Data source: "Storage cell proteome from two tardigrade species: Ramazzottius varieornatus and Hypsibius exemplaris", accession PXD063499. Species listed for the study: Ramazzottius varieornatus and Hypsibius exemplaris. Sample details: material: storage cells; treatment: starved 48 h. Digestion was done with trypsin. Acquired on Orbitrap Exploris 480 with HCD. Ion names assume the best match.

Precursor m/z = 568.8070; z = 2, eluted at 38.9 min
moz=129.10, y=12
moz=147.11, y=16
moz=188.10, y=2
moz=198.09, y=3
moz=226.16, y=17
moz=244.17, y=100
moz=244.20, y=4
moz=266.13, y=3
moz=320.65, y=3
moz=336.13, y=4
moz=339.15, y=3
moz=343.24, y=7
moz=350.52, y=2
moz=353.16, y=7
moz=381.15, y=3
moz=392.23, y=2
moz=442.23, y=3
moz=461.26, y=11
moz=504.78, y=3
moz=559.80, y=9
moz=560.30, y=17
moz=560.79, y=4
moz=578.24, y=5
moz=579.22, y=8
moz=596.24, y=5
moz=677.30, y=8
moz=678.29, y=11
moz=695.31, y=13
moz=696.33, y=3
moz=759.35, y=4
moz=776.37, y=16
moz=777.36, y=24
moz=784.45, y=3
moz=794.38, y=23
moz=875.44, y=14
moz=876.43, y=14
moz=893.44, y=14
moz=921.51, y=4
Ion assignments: y1 +K 147.11; y2 +P 244.17; y3 +V 343.24; y7 784.45; y8 +H 921.51; y8²⁺ 461.26; y9²⁺ +S 504.78; b3 +QSH 353.16; b5 +QD 596.24; b6 +V 695.31; b7 +V 794.38; b8 +V 893.44; y1-H2O 129.10; y2-H2O 226.16; b2-H2O 198.09; b3-NH3 336.13; b5-H2O 578.24; b5-NH3 579.22; b6-H2O 677.30; b6-NH3 678.29; b6-H2O²⁺ 339.15; b7-H2O 776.37; b7-NH3 777.36; b8-H2O 875.44; b8-NH3 876.43; a2 188.10; p-H2O²⁺ 559.80; p-NH3²⁺ 560.30; internal HQ 266.13; internal HQD 381.15; internal QDVV 442.23
ID: QSHQDVVVPK
Match confidence: 0.99
PTMs: none | Chemical formula: C49H81N15O16 | Monoisotopic mass: 1135.5986 Da | Precursor error: +0.8 ppm | Source protein: Large ribosomal subunit protein uL6 (BV898_17134, A0A9X6NH59) | Species: Hypsibius exemplaris | Cleavage: one end was not made by the enzyme